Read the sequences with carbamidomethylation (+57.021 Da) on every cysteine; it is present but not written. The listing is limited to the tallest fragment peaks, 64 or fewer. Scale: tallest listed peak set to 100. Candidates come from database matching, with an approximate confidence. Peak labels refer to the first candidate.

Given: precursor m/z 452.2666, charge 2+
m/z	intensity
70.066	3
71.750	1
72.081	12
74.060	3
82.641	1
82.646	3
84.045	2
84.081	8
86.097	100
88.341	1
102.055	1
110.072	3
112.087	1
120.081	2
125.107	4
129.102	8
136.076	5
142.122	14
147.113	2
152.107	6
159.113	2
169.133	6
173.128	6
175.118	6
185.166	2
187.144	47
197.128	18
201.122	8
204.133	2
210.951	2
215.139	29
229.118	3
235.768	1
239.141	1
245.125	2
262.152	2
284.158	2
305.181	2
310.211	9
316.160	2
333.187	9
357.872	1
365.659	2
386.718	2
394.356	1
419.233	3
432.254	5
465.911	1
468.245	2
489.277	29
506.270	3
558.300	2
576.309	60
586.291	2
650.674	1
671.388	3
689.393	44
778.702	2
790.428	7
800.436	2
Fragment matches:
| m/z | ion |
|---|---|
| 72.081 | V immonium |
| 74.060 | T immonium |
| 86.097 | L/I immonium |
| 112.087 | R-NH3 immonium |
| 173.128 | int(LS-CO) |
| 175.118 | y_1 |
| 187.144 | a_2 |
| 197.128 | b_2-H2O |
| 201.122 | int(LS) |
| 215.139 | b_2 |
| 245.125 | y_2-NH3 |
| 262.152 | y_2 |
| 310.211 | b_3-H2O |
| 316.160 | y_3-NH3 |
| 333.187 | y_3 |
| 386.718 | y_8-H2O 2+ |
| 432.254 | y_4 |
| 489.277 | y_5 |
| 558.300 | y_6-H2O |
| 576.309 | y_6 |
| 671.388 | y_7-H2O |
| 689.393 | y_7 |
Best match: LTLSGVASR
Probability correct: 99%
Mods: none
Elemental formula: C38H70N12O13
Theoretical neutral mass: 902.5185 Da
Precursor mass error: +0.1 ppm
Explained intensity: 78%
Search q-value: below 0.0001
Protein match: Serine-protein kinase RsbW (rsbW, A0ABN3ZH76)
Residues: 24-32
Taxon: Bacillus atrophaeus
Neutral mass: 902.519 Da

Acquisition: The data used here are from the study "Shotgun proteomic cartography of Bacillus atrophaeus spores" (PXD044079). The origin of the sample is Bacillus atrophaeus ATCC 9372. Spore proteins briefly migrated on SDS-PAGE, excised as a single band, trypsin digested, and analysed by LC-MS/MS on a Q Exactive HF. Conditions of this sample: strain: ATCC 9372; material: spores; extract: SDS-PAGE single band, trypsin digest. Proteolysis was carried out with trypsin. Mass spectrometer: Q Exactive HF.